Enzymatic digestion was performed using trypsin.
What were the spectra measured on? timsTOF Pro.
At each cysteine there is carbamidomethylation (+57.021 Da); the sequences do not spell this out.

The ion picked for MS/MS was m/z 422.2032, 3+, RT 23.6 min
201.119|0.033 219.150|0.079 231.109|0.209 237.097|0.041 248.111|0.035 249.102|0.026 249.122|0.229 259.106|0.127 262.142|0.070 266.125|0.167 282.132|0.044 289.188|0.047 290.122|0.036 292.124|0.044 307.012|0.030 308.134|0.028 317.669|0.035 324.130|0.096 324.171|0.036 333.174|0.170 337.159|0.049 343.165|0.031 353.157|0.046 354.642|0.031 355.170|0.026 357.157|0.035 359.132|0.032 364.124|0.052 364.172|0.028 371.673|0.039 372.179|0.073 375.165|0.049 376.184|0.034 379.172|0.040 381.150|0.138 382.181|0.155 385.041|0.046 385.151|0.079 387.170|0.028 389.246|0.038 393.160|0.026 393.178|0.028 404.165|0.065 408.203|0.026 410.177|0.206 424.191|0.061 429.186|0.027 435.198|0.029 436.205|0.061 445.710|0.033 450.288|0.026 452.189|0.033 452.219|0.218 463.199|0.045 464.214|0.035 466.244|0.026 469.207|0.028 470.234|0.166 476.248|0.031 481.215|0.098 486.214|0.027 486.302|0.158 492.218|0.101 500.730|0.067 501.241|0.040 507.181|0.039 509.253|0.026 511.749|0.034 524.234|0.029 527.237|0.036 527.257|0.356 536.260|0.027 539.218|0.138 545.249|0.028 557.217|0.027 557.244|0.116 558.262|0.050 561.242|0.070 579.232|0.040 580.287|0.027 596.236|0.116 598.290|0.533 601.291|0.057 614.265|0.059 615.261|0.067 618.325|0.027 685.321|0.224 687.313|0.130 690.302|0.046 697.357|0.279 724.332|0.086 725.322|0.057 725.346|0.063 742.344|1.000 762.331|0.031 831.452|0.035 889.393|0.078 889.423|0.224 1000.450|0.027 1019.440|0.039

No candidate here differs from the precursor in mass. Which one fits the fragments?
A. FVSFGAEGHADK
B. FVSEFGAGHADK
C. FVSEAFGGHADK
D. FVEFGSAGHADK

Choose D, FVEFGSAGHADK.

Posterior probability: 99%
Interpreted peaks:
742.344  y8
598.290  y6
527.257  y5
685.321  y7
889.423  y9
452.219  y4-18
333.174  y3
266.125  internal AGH
470.234  y4
381.150  internal GHAD
324.130  internal HAD
724.332  y8-18
219.150  a2
262.142  y2
500.730  y10-18(2+)
436.205  y9-18(2+)
725.322  y8-17
337.159  internal AGHA
353.157  internal SAGH
371.673  y8(2+)
376.184  b3
343.165  y7(2+)
1000.450  y10-18
509.253  y5-18